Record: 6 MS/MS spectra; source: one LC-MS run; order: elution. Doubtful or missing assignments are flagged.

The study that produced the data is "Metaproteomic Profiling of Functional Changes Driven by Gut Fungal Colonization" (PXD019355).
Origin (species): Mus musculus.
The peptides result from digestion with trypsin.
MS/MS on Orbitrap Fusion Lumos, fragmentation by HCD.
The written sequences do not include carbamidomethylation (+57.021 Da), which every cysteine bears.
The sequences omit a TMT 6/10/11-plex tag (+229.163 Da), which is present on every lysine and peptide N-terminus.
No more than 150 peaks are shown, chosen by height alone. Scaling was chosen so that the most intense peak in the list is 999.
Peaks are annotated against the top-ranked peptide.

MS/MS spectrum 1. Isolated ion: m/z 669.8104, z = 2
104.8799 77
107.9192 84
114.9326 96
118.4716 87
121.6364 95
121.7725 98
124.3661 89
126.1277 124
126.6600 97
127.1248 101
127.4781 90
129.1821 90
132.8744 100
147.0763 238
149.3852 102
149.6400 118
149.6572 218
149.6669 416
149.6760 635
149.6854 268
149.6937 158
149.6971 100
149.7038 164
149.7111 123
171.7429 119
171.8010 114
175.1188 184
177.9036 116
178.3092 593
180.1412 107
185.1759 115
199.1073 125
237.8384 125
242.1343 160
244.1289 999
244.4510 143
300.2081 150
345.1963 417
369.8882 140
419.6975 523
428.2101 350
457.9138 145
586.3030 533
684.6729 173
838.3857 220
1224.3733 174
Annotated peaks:
m/z 126.1277: reporter
m/z 127.1248: reporter
m/z 147.0763: y1
m/z 244.1289: y2
m/z 345.1963: b1
m/z 419.6975: b6++
m/z 586.3030: b4
m/z 838.3857: b6
Candidate sequences:
  DPSGHDQEPQ	firm, 98%
PTMs: only the fixed ones
Precursor mass error: +0.9 ppm
Matched intensity: 33%
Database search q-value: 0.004
Cleavage: one end was not made by the enzyme
Order not fixed by the main ion series: P2-G4, H5-D6, Q7-E8

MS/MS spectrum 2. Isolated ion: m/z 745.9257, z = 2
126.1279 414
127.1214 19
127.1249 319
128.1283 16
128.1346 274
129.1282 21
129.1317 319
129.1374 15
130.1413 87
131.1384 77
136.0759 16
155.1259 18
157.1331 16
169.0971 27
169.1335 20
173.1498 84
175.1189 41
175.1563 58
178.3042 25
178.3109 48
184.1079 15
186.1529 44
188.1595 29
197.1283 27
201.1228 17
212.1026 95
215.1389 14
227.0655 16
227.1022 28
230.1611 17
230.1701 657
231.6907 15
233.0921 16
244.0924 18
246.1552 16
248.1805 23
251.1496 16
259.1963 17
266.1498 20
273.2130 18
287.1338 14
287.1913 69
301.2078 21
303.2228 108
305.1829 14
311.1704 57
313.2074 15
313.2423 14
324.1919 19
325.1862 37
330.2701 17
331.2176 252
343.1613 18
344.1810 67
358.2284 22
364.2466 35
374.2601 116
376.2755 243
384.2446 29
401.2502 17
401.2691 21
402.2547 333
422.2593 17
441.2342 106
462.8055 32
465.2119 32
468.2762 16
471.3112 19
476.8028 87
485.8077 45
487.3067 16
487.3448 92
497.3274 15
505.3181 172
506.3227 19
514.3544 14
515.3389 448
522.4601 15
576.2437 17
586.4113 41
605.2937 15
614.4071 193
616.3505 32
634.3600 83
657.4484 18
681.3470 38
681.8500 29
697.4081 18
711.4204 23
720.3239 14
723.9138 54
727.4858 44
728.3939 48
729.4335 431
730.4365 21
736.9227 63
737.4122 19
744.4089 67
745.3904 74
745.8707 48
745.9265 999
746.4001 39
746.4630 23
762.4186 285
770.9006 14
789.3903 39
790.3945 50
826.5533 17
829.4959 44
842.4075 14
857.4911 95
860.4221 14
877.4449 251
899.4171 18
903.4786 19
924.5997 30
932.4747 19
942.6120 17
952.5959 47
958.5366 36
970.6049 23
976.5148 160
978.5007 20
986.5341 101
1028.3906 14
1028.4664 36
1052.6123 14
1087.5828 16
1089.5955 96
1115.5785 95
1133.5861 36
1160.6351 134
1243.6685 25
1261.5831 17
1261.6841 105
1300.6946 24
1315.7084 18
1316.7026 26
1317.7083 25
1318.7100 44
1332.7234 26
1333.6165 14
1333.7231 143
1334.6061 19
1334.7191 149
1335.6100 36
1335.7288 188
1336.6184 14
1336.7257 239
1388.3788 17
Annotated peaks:
m/z 126.1279: reporter
m/z 127.1214: reporter
m/z 127.1249: reporter
m/z 128.1283: reporter
m/z 128.1346: reporter
m/z 129.1282: reporter
m/z 129.1317: reporter
m/z 129.1374: reporter
m/z 130.1413: reporter
m/z 131.1384: reporter
m/z 230.1701: tag ion
m/z 244.0924: internal DQ
m/z 303.2228: a1
m/z 331.2176: b1
m/z 343.1613: internal VDQ
m/z 374.2601: a2
m/z 376.2755: y1
m/z 384.2446: b2-H2O
m/z 402.2547: b2
m/z 487.3067: y2-H2O
m/z 487.3448: a3
m/z 497.3274: b3-H2O
m/z 505.3181: y2
m/z 506.3227: y2 isotope
m/z 515.3389: b3
m/z 586.4113: a4
m/z 614.4071: b4
m/z 616.3505: y3-H2O
m/z 634.3600: y3
m/z 711.4204: b5-H2O
m/z 729.4335: b5
m/z 730.4365: b5 isotope
m/z 736.9227: prec-H2O++
m/z 737.4122: prec-NH3++
m/z 744.4089: y4-H2O
m/z 745.9265: prec++
m/z 762.4186: y4
m/z 829.4959: a6
m/z 857.4911: b6
m/z 860.4221: y5-NH3
m/z 877.4449: y5
m/z 958.5366: a7
m/z 976.5148: y6
m/z 986.5341: b7
m/z 1087.5828: a8
m/z 1089.5955: y7
m/z 1115.5785: b8
m/z 1160.6351: y8
Candidate sequences:
  TALVDQEEK	firm, 99%
PTMs: only the fixed ones
Precursor mass error: -1.7 ppm
Matched intensity: 67%
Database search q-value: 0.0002
Cleavage: one end was not made by the enzyme
Order not fixed by the main ion series: none

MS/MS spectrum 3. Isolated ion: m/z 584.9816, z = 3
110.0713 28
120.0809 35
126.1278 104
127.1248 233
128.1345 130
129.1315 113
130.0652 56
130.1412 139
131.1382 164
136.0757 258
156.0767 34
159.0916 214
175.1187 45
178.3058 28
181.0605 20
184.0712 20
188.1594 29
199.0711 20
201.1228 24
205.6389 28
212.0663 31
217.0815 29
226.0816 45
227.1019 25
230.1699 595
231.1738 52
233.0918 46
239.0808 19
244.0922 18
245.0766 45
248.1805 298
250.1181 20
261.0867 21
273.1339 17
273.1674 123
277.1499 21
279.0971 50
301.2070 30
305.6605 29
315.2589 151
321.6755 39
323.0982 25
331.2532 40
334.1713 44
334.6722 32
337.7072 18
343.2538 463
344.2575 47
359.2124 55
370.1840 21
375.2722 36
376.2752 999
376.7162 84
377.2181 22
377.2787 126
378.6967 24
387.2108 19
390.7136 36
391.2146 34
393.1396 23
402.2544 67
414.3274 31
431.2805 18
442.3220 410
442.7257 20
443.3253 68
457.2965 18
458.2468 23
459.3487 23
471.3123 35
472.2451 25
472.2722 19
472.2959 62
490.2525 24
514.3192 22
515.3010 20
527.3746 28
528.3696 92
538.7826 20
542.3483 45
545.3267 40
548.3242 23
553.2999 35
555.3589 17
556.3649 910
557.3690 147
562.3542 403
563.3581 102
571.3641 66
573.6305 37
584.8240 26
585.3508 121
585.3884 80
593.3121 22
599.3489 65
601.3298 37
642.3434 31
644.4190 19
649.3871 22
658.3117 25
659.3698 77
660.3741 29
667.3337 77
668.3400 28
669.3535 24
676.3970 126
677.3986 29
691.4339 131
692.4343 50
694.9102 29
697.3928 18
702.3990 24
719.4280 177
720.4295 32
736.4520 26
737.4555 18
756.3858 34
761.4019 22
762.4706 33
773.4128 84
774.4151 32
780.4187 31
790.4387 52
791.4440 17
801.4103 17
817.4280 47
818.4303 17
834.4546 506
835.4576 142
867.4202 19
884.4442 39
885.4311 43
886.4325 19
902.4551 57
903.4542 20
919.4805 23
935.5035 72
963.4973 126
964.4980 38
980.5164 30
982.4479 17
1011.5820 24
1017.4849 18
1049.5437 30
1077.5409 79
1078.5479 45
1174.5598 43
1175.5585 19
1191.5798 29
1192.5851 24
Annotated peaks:
m/z 126.1278: reporter
m/z 127.1248: reporter
m/z 128.1345: reporter
m/z 129.1315: reporter
m/z 130.1412: reporter
m/z 131.1382: reporter
m/z 136.0757: imm(Y)
m/z 159.0916: imm(W)
m/z 217.0815: internal DE-CO
m/z 226.0816: internal EN-H2O
m/z 230.1699: tag ion
m/z 231.1738: tag ion isotope
m/z 244.0922: internal EN
m/z 245.0766: internal DE
m/z 273.1674: y2-NH3++
m/z 279.0971: internal YD
m/z 315.2589: a1
m/z 343.2538: b1
m/z 344.2575: b1 isotope
m/z 376.2752: y1
m/z 377.2787: y1 isotope
m/z 387.2108: y4-NH3++
m/z 393.1396: internal NYD
m/z 414.3274: a2
m/z 442.3220: b2
m/z 443.3253: b2 isotope
m/z 528.3696: a3
m/z 545.3267: y2-NH3
m/z 556.3649: b3
m/z 557.3690: b3 isotope
m/z 562.3542: y2
m/z 563.3581: y2 isotope
m/z 659.3698: y3-NH3
m/z 660.3741: y3-NH3 isotope
m/z 676.3970: y3
m/z 677.3986: y3 isotope
m/z 691.4339: a4
m/z 692.4343: a4 isotope
m/z 702.3990: b4-NH3
m/z 719.4280: b4
m/z 720.4295: b4 isotope
m/z 773.4128: y4-NH3
m/z 774.4151: y4-NH3 isotope
m/z 790.4387: y4
m/z 791.4440: y4 isotope
m/z 817.4280: b5-NH3
m/z 818.4303: b5-NH3 isotope
m/z 834.4546: b5
m/z 835.4576: b5 isotope
m/z 902.4551: y5-NH3
m/z 903.4542: y5-NH3 isotope
m/z 919.4805: y5
m/z 935.5035: a6
m/z 963.4973: b6
m/z 964.4980: b6 isotope
m/z 1017.4849: y6-NH3
m/z 1049.5437: a7
m/z 1077.5409: b7
m/z 1078.5479: b7 isotope
m/z 1174.5598: b8-NH3
m/z 1175.5585: b8-NH3 isotope
m/z 1191.5798: b8
m/z 1192.5851: b8 isotope
Candidate sequences:
  LVNYDENNWK	firm, 99%
PTMs: only the fixed ones
Precursor mass error: -1.1 ppm
Matched intensity: 74%
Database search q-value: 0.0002
Cleavage: one end was not made by the enzyme
Order not fixed by the main ion series: none

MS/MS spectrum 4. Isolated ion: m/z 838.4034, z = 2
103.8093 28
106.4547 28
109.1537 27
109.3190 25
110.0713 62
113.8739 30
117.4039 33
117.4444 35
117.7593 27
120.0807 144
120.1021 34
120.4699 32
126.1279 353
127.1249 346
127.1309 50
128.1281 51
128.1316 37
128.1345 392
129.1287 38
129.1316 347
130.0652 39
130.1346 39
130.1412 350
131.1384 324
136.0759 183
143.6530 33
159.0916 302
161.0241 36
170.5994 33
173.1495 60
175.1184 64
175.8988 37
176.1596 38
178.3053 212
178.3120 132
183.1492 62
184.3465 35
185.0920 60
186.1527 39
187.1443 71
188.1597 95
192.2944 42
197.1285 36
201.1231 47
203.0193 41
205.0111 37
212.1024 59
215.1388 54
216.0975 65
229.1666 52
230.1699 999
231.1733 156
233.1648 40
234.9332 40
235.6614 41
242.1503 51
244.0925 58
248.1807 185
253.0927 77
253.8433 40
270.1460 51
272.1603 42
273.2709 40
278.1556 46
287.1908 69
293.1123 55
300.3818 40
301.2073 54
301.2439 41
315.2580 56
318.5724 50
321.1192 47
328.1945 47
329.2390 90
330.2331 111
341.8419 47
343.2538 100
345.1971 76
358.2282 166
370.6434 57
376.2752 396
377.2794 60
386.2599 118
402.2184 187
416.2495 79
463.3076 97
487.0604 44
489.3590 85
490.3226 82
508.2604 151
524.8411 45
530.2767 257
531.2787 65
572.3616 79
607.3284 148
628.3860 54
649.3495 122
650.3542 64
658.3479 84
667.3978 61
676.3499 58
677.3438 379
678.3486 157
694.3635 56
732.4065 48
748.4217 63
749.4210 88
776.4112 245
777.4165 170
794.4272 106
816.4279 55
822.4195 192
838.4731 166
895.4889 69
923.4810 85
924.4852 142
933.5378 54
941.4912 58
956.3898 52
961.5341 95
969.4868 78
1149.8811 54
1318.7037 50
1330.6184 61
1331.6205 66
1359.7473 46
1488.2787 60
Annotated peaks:
m/z 120.0807: imm(F)
m/z 126.1279: reporter
m/z 127.1249: reporter
m/z 127.1309: reporter
m/z 128.1281: reporter
m/z 128.1316: reporter
m/z 128.1345: reporter
m/z 129.1287: reporter
m/z 129.1316: reporter
m/z 130.1346: reporter
m/z 130.1412: reporter
m/z 131.1384: reporter
m/z 136.0759: imm(Y)
m/z 230.1699: tag ion
m/z 231.1733: tag ion isotope
m/z 345.1971: b1
m/z 508.2604: b2
m/z 607.3284: b3
m/z 676.3499: b4-H2O
m/z 694.3635: b4
m/z 794.4272: a5
m/z 822.4195: b5
m/z 941.4912: a6
m/z 969.4868: b6
m/z 1331.6205: y12
Candidate sequences:
  DYVSQFESSSLGQ	tentative, 45%

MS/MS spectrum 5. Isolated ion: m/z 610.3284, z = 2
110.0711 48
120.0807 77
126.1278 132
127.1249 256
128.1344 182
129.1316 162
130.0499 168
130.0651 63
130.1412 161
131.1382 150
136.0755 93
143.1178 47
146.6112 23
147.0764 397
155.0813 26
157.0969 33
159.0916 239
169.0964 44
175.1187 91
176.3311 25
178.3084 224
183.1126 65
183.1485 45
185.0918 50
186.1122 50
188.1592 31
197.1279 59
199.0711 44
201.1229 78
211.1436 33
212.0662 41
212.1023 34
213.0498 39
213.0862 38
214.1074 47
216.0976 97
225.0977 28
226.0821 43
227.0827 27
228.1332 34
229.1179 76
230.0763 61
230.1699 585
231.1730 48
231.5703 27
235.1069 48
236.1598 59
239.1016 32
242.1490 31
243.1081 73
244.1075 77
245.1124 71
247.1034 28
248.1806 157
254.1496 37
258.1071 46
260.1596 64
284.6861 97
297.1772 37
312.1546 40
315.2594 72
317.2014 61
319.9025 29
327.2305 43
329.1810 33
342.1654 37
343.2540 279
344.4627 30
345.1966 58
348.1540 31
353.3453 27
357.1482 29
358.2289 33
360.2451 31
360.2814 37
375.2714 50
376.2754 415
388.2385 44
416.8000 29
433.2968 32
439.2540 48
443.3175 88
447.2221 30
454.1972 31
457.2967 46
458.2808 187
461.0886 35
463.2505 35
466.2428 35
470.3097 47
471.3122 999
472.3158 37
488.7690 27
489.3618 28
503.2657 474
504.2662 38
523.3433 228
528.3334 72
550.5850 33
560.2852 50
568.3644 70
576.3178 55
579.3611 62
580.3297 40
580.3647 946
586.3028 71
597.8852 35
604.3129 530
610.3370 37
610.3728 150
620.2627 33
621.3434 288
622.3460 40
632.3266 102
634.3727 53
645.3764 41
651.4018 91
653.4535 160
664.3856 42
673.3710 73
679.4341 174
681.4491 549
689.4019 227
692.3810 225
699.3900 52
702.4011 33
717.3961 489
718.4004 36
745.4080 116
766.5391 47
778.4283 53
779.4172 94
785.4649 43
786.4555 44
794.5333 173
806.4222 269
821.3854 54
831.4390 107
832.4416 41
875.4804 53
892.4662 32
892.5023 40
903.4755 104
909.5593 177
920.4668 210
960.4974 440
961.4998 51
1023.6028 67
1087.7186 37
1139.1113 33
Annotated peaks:
m/z 126.1278: reporter
m/z 127.1249: reporter
m/z 128.1344: reporter
m/z 129.1316: reporter
m/z 130.1412: reporter
m/z 131.1382: reporter
m/z 147.0764: y1
m/z 159.0916: imm(W)
m/z 230.1699: tag ion
m/z 231.1730: tag ion isotope
m/z 242.1490: y2-H2O
m/z 260.1596: y2
m/z 317.2014: b1
m/z 360.2451: a2
m/z 388.2385: b2
m/z 503.2657: b3
m/z 504.2662: b3 isotope
m/z 576.3178: a4
m/z 586.3028: b4-H2O
m/z 604.3129: b4
m/z 689.4019: a5
m/z 699.3900: b5-H2O
m/z 717.3961: b5
m/z 718.4004: b5 isotope
m/z 875.4804: a6
m/z 903.4755: b6
m/z 960.4974: b7
m/z 961.4998: b7 isotope
Candidate sequences:
  SADTLWGIQ	firm, 99%
PTMs: only the fixed ones
Precursor mass error: -2.0 ppm
Matched intensity: 32%
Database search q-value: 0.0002
Cleavage: one end was not made by the enzyme
Order not fixed by the main ion series: none

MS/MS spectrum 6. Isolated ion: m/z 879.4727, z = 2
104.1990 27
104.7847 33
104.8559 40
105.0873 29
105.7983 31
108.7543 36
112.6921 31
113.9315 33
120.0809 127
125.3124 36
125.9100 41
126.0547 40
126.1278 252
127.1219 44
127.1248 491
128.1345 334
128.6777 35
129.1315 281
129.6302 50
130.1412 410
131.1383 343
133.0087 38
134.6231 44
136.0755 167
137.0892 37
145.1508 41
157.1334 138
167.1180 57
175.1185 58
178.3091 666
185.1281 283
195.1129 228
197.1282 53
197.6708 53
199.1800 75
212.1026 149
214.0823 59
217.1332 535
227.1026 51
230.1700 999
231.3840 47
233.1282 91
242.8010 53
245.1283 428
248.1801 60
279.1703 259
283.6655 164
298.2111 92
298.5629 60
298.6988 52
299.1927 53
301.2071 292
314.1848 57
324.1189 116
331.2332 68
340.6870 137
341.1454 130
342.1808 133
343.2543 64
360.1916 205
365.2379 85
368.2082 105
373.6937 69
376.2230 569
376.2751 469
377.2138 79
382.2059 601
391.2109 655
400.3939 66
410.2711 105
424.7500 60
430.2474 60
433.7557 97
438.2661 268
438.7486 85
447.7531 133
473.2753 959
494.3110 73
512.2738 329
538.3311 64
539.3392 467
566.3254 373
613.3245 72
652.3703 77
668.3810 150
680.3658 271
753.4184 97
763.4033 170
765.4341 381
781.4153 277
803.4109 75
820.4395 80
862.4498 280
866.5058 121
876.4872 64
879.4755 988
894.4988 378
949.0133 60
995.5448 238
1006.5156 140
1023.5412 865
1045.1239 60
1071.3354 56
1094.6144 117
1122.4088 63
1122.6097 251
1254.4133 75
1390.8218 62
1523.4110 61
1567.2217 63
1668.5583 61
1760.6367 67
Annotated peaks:
m/z 120.0809: imm(F)
m/z 126.1278: reporter
m/z 127.1219: reporter
m/z 127.1248: reporter
m/z 128.1345: reporter
m/z 129.1315: reporter
m/z 130.1412: reporter
m/z 131.1383: reporter
m/z 136.0755: imm(Y)
m/z 230.1700: tag ion
m/z 279.1703: y2
m/z 301.2071: b1
m/z 342.1808: internal PPF
m/z 360.1916: internal VYP
m/z 376.2230: y3
m/z 410.2711: a2
m/z 438.2661: b2
m/z 438.7486: b6-H2O++
m/z 447.7531: b6++
m/z 473.2753: y4
m/z 512.2738: b7++
m/z 538.3311: a3
m/z 566.3254: b3
m/z 652.3703: a4
m/z 680.3658: b4
m/z 753.4184: a5
m/z 763.4033: b5-H2O
m/z 781.4153: b5
m/z 866.5058: a6
m/z 876.4872: b6-H2O
m/z 879.4755: prec++
m/z 894.4988: b6
m/z 995.5448: a7
m/z 1006.5156: b7-NH3
m/z 1023.5412: b7
m/z 1094.6144: a8
m/z 1122.6097: b8
Candidate sequences:
  AHQNTLEVYPPFL	firm, 99%
PTMs: only the fixed ones
Precursor mass error: -2.4 ppm
Matched intensity: 55%
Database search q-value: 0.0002
Cleavage: one end was not made by the enzyme
Order not fixed by the main ion series: F12-L13